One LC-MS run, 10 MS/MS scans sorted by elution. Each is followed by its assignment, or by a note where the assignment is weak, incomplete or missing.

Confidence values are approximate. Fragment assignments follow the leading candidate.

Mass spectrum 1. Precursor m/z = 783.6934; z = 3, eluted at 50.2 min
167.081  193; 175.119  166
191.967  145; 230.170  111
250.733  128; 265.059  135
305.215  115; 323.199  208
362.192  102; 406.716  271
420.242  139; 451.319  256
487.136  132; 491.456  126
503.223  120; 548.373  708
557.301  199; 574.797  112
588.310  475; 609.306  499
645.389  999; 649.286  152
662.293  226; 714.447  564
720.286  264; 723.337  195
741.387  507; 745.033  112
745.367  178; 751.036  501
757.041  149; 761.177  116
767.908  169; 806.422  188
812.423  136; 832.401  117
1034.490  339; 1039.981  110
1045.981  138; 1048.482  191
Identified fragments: intact tag = 305.215, y4^2 = 406.716, b1 = 420.242, y1 = 451.319, b6-18^2 = 503.223, y2 = 548.373, b2 = 557.301, y4-98 = 714.447, b4-98 = 741.387, precursor-98^3 = 751.036, y4 = 812.423
ID: [TMTpro]-DHTT[Phospho]PSENGDVPS[Phospho]PK[TMTpro], probability 0.65; [TMTpro]-DHT[Phospho]TPSENGDVPS[Phospho]PK[TMTpro], probability 0.20; [TMTpro]-DHTTPS[Phospho]ENGDVPS[Phospho]PK[TMTpro], probability 0.15
Same sequence; the site is what is uncertain.

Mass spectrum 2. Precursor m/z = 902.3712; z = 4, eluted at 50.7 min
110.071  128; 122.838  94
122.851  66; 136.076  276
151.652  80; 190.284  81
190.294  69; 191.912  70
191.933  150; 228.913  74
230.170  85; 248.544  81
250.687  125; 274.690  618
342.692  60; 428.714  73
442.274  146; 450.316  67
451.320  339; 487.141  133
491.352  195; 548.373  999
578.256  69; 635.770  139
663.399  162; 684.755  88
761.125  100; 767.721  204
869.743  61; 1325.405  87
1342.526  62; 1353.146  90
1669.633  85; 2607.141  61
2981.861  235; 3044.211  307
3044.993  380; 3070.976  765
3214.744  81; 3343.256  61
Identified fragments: H immonium = 110.071, Y immonium = 136.076, y2^2 = 274.690, b3^2 = 342.692, b5^2 = 428.714, b1 = 442.274, y1 = 451.320, y2 = 548.373, b8-98^2 = 578.256, b9-98^2 = 635.770, y3 = 663.399, b9^2 = 684.755
ID: [TMTpro]-HNQGDS[Phospho]DDDVEEAHPM[Oxidation]DGNDSDYDPK[TMTpro], probability 0.90
Precursor mass error: -2.8 ppm | Bonds covered: 7 of 25

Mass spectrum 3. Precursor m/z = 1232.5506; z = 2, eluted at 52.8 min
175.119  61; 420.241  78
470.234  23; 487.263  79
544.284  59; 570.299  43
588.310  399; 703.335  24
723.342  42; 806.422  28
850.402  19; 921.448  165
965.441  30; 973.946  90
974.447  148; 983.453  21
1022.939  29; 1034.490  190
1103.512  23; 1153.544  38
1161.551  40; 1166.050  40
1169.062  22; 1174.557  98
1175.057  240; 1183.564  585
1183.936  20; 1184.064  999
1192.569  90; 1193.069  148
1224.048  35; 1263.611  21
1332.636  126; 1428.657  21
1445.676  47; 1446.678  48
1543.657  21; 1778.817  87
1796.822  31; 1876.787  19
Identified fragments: y1 = 175.119, b1 = 420.241, y4-17 = 470.234, y4 = 487.263, y5-18 = 570.299, y5 = 588.310, y6 = 703.335, y13-98^2 = 723.342, b5 = 806.422, y7 = 850.402, b6 = 921.448, y18-98^2 = 973.946, y18-98^2+i = 974.447, y18^2 = 1022.939, y9 = 1034.490, y10-98 = 1103.512, precursor-98^2 = 1183.564, precursor-98^2+i = 1184.064, precursor-17^2 = 1224.048, b9 = 1263.611, b10-98 = 1332.636, y13-98 = 1445.676, y13-98+i = 1446.678, y13 = 1543.657, b14-98 = 1778.817, b14 = 1876.787
ID: [TMTpro]-DSGLEDGRES[Phospho]PSFDTPSQR, probability 0.99
Precursor mass error: -0.4 ppm | Bonds covered: 10 of 18

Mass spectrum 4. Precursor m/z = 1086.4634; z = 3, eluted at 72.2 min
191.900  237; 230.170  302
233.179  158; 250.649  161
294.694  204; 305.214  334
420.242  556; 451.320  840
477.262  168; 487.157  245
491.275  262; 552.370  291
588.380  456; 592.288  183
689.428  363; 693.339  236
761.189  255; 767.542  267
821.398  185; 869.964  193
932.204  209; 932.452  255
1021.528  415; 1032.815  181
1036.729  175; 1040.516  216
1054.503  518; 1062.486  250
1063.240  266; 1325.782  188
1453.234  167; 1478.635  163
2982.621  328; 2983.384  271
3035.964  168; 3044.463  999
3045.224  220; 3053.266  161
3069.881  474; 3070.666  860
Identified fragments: y2^2 = 294.694, intact tag = 305.214, b1 = 420.242, y1 = 451.320, b2 = 477.262, y2 = 588.380, y3 = 689.428, b4 = 693.339, b5 = 821.398
ID: [TMTpro]-DGSEQT[Phospho]DEEAEGPFSDDEM[Oxidation]VTHK[TMTpro], probability 0.70; [TMTpro]-DGSEQTDEEAEGPFS[Phospho]DDEM[Oxidation]VTHK[TMTpro], probability 0.20
Same sequence; the site is what is uncertain.

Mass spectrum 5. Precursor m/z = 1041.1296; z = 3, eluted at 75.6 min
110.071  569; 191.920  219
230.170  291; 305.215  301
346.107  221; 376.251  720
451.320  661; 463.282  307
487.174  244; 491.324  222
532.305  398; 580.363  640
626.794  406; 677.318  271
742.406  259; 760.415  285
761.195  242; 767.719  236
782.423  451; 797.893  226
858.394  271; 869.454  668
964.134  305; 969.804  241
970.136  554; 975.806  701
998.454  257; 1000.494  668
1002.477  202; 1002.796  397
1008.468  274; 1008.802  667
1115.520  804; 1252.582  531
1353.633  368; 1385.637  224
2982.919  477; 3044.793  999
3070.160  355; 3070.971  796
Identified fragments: H immonium = 110.071, intact tag = 305.215, b1 = 376.251, y1 = 451.320, b2 = 463.282, b3-98 = 532.305, y2 = 580.363, y8^2 = 626.794, y9^2 = 677.318, b5-98 = 760.415, y4 = 782.423, y11^2 = 797.893, b5 = 858.394, y5 = 869.454, b7-98 = 998.454, y6 = 1000.494, precursor-98^3 = 1008.468, precursor-98^3+i = 1008.802, y7 = 1115.520, y8 = 1252.582, y9 = 1353.633
ID: [TMTpro]-ASS[Phospho]IDS[Phospho]ASNTELQTHDMSSDEK[TMTpro], probability 0.75; [TMTpro]-ASS[Phospho]IDSAS[Phospho]NTELQTHDMSSDEK[TMTpro], probability 0.15; [TMTpro]-ASS[Phospho]IDSASNT[Phospho]ELQTHDMSSDEK[TMTpro], probability 0.05
Same sequence; the site is what is uncertain.

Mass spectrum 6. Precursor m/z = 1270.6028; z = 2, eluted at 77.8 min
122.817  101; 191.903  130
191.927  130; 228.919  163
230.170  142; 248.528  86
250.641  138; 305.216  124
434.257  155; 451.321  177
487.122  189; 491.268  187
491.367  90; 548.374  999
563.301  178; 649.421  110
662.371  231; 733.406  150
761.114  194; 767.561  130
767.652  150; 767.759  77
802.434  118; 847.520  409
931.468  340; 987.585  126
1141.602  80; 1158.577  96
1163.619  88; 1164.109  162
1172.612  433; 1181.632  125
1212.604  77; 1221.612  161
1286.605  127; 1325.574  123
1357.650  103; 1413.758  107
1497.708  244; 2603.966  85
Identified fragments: intact tag = 305.216, b1 = 434.257, y1 = 451.321, y2 = 548.374, b2 = 563.301, y3 = 649.421, b3 = 662.371, b4 = 733.406, b5-98 = 802.434, y5 = 847.520, b6-98 = 931.468, y7-98 = 987.585, precursor-98^2 = 1221.612, b9-98 = 1286.605, b10-98 = 1357.650, y11-98 = 1413.758
ID: [TMTpro]-EEVAS[Phospho]EPEEAAS[Phospho]PTTPK[TMTpro], probability 0.90
Precursor mass error: +11.1 ppm | Bonds covered: 8 of 16

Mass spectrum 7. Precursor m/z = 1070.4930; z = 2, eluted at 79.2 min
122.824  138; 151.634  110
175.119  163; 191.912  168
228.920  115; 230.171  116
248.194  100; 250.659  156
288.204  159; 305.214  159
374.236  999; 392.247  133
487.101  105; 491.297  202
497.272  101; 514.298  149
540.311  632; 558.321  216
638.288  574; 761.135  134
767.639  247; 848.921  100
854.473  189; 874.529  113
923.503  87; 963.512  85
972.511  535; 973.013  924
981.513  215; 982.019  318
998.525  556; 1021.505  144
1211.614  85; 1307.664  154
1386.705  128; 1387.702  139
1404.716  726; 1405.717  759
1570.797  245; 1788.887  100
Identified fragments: y1 = 175.119, y2 = 288.204, intact tag = 305.214, y4-17 = 497.272, y4 = 514.298, b3-98 = 638.288, y8 = 854.473, y9-18 = 923.503, y10-17 = 981.513, y10 = 998.525, precursor-98^2 = 1021.505, y13 = 1307.664, y14-18 = 1386.705, y14-17 = 1387.702, y14 = 1404.716, y14+i = 1405.717, y16-98 = 1570.797
ID: [TMTpro]-S[Phospho]PS[Phospho]PPPDGSPAATPEIR, probability 0.99
Precursor mass error: +4.8 ppm | Bonds covered: 7 of 16

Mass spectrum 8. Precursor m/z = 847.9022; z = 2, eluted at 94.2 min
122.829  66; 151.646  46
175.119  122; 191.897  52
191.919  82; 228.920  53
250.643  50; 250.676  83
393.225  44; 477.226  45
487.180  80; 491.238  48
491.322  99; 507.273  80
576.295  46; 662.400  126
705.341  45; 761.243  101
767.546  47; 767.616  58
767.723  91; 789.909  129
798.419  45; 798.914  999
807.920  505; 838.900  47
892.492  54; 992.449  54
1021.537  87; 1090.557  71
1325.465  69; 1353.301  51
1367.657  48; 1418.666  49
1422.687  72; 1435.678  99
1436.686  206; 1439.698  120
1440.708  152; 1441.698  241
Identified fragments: y1 = 175.119, y3 = 393.225, b2 = 507.273, b3-98 = 576.295, y6 = 662.400, b4-98 = 705.341, precursor-98^2 = 798.914, precursor-18^2 = 838.900, y8 = 892.492, b7-98 = 992.449, y9 = 1021.537, y10-98 = 1090.557
ID: [TMTpro]-SDS[Phospho]ETEGLVFAR, probability 0.99
Precursor mass error: +0.8 ppm | Bonds covered: 6 of 11

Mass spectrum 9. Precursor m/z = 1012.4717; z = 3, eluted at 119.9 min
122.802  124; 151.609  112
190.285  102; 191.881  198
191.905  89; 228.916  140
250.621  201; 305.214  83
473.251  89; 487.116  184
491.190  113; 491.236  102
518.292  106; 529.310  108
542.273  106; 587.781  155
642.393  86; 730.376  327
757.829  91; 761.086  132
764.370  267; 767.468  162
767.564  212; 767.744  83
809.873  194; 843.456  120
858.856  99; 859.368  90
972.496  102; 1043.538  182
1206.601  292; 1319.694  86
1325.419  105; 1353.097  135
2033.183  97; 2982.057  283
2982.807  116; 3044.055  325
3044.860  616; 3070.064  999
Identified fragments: intact tag = 305.214, b6^2 = 473.251, y4 = 518.292, b2 = 529.310, b8-98^2 = 587.781, b3 = 642.393, y6 = 730.376, b10^2 = 757.829, b12-98^2 = 809.873, y7 = 843.456, b12^2 = 858.856, y8 = 972.496, y9 = 1043.538, y10 = 1206.601, y11 = 1319.694
ID: [TMTpro]-SHLSESC[Carbamidomethyl]S[Phospho]IESDIYAEIPDETLR, probability 0.90; [TMTpro]-SHLS[Phospho]ESC[Carbamidomethyl]SIESDIYAEIPDETLR, probability 0.05
Same sequence; the site is what is uncertain.
Precursor mass error: +4.3 ppm | Bonds covered: 11 of 22

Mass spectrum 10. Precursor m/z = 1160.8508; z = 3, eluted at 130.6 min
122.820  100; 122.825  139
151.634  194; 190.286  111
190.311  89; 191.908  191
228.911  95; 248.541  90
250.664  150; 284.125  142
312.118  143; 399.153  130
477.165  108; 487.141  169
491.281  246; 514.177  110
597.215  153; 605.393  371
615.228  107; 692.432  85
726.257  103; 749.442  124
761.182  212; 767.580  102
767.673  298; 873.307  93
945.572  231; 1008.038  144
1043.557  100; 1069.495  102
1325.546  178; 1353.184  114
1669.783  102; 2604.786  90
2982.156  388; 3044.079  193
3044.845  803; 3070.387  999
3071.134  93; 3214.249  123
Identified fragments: b3-98 = 312.118, b4-98 = 399.153, b5-98 = 514.177, y3 = 605.393, b6-98 = 615.228, y4 = 692.432, y5 = 749.442, b8-98 = 873.307, y7 = 945.572
ID: [Acetyl]-AS[Phospho]ESDTEEFYDAPEDVHLGTGYPVGSPGK[TMTpro], probability 0.40; [Acetyl]-ASES[Phospho]DTEEFYDAPEDVHLGTGYPVGSPGK[TMTpro], probability 0.25; [Acetyl]-ASESDTEEFYDAPEDVHLGTGY[Phospho]PVGSPGK[TMTpro], probability 0.10
Same sequence; the site is what is uncertain.

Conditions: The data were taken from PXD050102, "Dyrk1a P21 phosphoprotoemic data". The sample comes from Mus musculus. The study characterises knock-in mice carrying a human autism-linked Dyrk1a frameshift mutation (I48K) and tests whether early chronic lithium treatment rescues their phenotypes. Whole-brain phospho-proteomes were compared between wild-type and mutant mice, vehicle- or lithium-treated, at postnatal day 21. Only two fraction runs are deposited, so each run likely holds several conditions. Whole brains snap-frozen, trypsin-digested, fractionated by solid-phase extraction; phosphopeptides enriched by site-specific antibody immunoaffinity (protein A beads); LC-MS/MS on Orbitrap Fusion. Proteins were subjected to digestion with trypsin. Instrument = Orbitrap Fusion; fragmentation = HCD.